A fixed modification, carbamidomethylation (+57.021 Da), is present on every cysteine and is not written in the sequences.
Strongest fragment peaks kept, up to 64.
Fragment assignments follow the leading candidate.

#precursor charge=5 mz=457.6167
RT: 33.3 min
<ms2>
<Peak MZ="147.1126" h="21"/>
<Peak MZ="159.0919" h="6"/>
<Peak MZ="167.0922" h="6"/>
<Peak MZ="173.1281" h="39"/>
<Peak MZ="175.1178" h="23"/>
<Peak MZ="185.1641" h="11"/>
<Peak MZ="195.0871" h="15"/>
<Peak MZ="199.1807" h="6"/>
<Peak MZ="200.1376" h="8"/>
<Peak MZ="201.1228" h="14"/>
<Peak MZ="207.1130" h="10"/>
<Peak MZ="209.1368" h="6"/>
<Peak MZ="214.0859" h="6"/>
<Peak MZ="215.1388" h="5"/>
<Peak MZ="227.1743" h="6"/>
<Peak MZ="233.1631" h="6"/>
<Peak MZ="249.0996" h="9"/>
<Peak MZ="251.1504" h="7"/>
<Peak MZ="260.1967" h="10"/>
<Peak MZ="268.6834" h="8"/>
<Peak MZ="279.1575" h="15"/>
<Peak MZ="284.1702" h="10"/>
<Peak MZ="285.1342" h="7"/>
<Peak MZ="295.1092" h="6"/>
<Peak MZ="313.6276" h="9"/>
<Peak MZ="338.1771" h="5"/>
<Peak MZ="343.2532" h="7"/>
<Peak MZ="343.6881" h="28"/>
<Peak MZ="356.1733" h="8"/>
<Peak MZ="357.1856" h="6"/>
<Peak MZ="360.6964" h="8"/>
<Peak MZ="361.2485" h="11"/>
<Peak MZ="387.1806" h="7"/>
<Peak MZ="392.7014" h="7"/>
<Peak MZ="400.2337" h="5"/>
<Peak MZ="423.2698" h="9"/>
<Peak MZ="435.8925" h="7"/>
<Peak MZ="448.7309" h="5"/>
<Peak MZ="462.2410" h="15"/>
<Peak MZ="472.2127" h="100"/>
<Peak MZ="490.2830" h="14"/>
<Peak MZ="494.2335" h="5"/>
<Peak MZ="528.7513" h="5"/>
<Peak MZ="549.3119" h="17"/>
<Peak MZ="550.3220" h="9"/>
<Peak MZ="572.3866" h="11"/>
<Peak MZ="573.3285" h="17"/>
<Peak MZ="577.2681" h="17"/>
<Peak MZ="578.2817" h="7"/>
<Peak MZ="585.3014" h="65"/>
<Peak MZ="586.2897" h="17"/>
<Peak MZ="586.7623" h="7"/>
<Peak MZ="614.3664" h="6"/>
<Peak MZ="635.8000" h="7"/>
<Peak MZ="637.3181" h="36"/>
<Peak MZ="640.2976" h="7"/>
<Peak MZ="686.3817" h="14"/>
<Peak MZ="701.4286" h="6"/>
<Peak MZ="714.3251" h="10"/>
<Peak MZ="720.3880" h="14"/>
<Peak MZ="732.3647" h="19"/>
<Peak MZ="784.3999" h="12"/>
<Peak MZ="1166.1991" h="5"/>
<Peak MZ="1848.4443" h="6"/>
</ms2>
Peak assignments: [(175.1178, "y1"), (462.2410, "y3"), (577.2681, "y4"), (714.3251, "y5"), (472.2127, "y7(2+)"), (528.7513, "y8(2+)"), (635.8000, "y10(2+)"), (207.1130, "a2"), (159.0919, "immonium W")]
Peptide candidates: {"FSIQHTYHVDINDHDWTR": 0.90}
Mods: none; Monoisotopic mass: 2283.0457 Da; Backbone bonds with an ion: 7 of 17; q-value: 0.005; Protein's organism: Homo sapiens; Measured neutral mass: 2283.047 Da; Peptide ends: one end was not made by the enzyme; Stretches of unproven order: F1-H8, V9-D10, N12-D13, W16-T17

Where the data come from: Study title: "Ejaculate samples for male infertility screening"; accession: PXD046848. Organism of origin: Homo sapiens. The sample: material: whole ejaculate; clinical group: healthy normozoospermic fertile. Enzymatic digestion was performed using trypsin. The measurements were made on Q Exactive HF.